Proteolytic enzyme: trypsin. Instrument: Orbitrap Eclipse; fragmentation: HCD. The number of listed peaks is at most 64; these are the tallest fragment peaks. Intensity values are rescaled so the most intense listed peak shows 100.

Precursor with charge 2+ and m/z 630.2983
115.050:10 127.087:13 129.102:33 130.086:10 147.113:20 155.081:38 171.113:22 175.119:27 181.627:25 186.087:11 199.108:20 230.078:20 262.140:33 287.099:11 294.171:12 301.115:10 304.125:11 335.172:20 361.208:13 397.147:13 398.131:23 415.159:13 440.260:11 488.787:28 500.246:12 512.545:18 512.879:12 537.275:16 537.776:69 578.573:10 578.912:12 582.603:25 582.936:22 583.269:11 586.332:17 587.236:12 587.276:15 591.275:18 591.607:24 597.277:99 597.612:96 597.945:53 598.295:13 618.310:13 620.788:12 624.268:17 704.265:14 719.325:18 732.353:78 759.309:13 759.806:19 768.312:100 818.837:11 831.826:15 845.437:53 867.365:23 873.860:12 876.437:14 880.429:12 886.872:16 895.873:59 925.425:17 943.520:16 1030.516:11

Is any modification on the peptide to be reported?
No, there is none to report.

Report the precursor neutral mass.
Applying (m/z − 1.00728) × 2 yields 1258.582 Da.

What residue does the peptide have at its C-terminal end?
Lysine, K.

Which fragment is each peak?
b2	115.050
y1-18	129.102
y1-17	130.086
y1	147.113
b3	230.078
y2	262.140
b4	287.099
int(DGQ)	301.115
y3	361.208
b5-18	397.147
b5-17	398.131
b5	415.159
y5	618.310
y6	732.353
y7	845.437
y9	1030.516

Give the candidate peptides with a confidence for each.
GGDGQINEQVDK
Confidence: 99%

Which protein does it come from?
Peroxisomal membrane protein PEX14 (Pex14, A0A8C2N3Q5), residues 355 to 366; number of other genes with the same peptide: 1.